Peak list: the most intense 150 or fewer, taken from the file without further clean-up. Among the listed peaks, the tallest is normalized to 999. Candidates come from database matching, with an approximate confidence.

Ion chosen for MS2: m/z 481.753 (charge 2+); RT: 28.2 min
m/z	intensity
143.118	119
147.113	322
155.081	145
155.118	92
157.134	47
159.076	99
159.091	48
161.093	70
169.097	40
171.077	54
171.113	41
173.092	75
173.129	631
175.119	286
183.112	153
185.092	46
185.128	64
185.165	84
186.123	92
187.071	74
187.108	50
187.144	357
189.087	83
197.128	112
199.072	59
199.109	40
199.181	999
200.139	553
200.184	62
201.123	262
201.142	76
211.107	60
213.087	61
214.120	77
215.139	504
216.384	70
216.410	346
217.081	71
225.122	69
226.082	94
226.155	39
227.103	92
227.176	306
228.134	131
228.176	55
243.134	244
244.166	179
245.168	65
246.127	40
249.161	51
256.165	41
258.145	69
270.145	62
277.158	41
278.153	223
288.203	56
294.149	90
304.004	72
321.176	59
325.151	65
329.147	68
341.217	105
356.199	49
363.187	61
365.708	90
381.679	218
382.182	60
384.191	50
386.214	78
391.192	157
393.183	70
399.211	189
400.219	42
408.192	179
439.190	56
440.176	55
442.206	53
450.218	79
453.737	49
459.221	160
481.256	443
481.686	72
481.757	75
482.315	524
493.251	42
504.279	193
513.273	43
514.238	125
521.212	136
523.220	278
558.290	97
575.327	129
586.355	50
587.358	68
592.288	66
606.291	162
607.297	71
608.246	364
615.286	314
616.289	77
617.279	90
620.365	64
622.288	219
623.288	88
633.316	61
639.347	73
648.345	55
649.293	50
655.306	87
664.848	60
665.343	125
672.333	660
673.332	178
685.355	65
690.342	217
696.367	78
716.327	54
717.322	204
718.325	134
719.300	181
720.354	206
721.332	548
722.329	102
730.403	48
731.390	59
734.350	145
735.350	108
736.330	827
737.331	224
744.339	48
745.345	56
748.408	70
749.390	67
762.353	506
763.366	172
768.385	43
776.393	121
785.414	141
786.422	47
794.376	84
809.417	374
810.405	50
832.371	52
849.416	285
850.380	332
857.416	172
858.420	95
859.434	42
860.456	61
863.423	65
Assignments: 147.113 y1, 199.181 a2, 200.184 a2 13C, 227.176 b2, 294.149 y2, 329.147 NVD internal, 341.217 b3, 408.192 y3, 459.221 y4-CH4SO, 481.757 p++, 523.220 y4, 558.290 y5-CH4SO, 622.288 y5, 623.288 y5 13C, 672.333 y6-CH4SO, 673.332 y6-CH4SO 13C, 719.300 y6-NH3, 736.330 y6, 737.331 y6 13C, 785.414 y7-CH4SO, 786.422 y7-CH4SO 13C, 849.416 y7
Likeliest peptide: ILNVDNM[Oxidation]K (0.99)
Mods: oxidation on M7
Chemical formula: C40H71N11O14S
Calculated mass: 961.4903 Da
Backbone bonds with an ion: 7 of 7
Species: Bos taurus
Order not shown by the fragments: none

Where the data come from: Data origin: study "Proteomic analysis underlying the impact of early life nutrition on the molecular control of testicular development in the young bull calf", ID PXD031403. Material from Bos taurus was analysed. Digestion was done with trypsin. MS2 spectra: HCD, acquired on Q Exactive.